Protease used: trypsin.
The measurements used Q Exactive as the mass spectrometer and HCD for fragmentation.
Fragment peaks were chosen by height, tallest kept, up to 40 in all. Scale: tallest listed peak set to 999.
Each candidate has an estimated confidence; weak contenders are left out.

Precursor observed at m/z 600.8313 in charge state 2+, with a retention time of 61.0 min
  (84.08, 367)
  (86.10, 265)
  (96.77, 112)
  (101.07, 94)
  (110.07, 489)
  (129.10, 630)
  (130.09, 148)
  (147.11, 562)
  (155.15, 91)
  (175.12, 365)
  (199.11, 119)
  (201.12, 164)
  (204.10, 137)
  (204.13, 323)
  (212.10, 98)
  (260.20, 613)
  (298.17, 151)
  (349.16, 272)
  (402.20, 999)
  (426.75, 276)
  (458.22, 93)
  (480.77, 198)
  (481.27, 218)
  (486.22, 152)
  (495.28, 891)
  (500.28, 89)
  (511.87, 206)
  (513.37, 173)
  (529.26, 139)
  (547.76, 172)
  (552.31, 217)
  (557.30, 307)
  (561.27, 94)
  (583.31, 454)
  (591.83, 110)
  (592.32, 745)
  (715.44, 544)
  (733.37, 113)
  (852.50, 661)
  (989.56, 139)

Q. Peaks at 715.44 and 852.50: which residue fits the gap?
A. Peak-to-peak difference 137.06; matches histidine (H), residue mass 137.06.

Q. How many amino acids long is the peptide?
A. Residue count: 10.

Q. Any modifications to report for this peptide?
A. None.

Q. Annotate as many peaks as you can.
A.
y1+ +R: 175.12
y6+: 715.44
y7+ +H: 852.50
y7++: 426.75
y8+ +H: 989.56
y8++: 495.28
y9++ +N: 552.31
b2+ +PN: 212.10
b3+ +H: 349.16
b4+ +H: 486.22
a4+: 458.22
precursor-H2O++: 591.83
precursor-NH3++: 592.32
internal IS: 201.12
imm(L/I): 86.10
imm(Q): 101.07
imm(H): 110.07

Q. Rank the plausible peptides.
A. PNHHISQIVR - very strong

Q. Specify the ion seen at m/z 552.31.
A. The peak at m/z 552.31 is y9++: the last 9 residues (NHHISQIVR), charge 2+.